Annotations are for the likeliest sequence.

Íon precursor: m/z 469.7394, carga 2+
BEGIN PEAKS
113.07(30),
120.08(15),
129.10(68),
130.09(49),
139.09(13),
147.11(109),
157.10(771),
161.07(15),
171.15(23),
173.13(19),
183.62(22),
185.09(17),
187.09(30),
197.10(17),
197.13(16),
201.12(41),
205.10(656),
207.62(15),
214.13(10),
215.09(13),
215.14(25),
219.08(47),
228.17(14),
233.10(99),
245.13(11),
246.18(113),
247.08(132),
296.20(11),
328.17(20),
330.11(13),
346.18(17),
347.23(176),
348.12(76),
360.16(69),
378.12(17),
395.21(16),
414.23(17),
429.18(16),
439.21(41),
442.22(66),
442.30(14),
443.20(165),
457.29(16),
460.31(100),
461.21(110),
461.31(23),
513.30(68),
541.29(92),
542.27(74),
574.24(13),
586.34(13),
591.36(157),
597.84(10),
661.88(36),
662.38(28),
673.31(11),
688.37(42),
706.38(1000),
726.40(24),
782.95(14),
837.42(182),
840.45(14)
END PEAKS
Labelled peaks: 129.10 -> y1-18, 130.09 -> y1-17, 147.11 -> y1, 173.13 -> int(TV-28), 197.13 -> int(LT-18), 201.12 -> int(TV), 205.10 -> a2, 215.09 -> b2-18, 215.14 -> int(LT), 219.08 -> int(MD-28), 228.17 -> y2-18, 233.10 -> b2, 245.13 -> int(ML), 246.18 -> y2, 247.08 -> int(MD), 328.17 -> int(MLT-18), 330.11 -> b3-18, 346.18 -> int(MLT), 347.23 -> y3, 348.12 -> b3, 360.16 -> int(DML), 378.12 -> int(MDM), 442.30 -> y4-18, 460.31 -> y4, 461.21 -> int(DMLT), 574.24 -> b5-18, 591.36 -> y5, 688.37 -> y6-18, 706.38 -> y6, 837.42 -> y7
Proposed peptides:
#1 TMDMLTVK (almost certain)
Modified residues: none
Calculated monoisotopic mass: 937.4613 Da
Mass error: +3.2 ppm
Organism: Homo sapiens
Measured neutral mass: 937.464 Da

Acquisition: The analysed material came from Homo sapiens. Peptide fragmentation: HCD.